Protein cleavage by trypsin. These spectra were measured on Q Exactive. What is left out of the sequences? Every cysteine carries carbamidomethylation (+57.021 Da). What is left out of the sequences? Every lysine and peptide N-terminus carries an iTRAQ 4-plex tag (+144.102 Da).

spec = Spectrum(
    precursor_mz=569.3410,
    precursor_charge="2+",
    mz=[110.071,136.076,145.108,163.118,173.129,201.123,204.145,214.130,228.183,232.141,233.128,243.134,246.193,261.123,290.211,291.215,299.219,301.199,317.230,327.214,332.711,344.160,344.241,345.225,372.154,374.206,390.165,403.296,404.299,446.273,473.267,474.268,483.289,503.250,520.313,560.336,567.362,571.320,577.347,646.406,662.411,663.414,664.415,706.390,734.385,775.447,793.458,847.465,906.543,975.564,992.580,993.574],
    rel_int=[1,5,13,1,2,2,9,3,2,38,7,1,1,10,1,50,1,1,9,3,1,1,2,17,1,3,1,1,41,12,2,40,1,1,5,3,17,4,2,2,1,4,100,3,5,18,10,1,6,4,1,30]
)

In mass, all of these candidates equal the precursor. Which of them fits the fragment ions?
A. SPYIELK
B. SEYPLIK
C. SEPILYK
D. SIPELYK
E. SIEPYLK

SIEPYLK, option E.

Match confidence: very strong, 99%
Fragment assignments: 664.415 = y4, 291.215 = y1, 404.299 = y2, 474.268 = b3, 232.141 = b1, 775.447 = y5-H2O, 345.225 = b2, 567.362 = y3, 145.108 = tag ion, 446.273 = a3, 261.123 = internal PY, 793.458 = y5, 204.145 = a1, 317.230 = a2, 233.128 = internal PY-CO, 906.543 = y6, 734.385 = b5, 136.076 = imm. Y, 571.320 = b4, 560.336 = parent-H2O 2+, 706.390 = a5, 374.206 = internal PYL, 327.214 = b2-H2O, 646.406 = y4-H2O, 372.154 = internal EPY-H2O, 503.250 = internal IEPY, 847.465 = b6, 332.711 = y4 2+, 390.165 = internal EPY, 243.134 = internal IE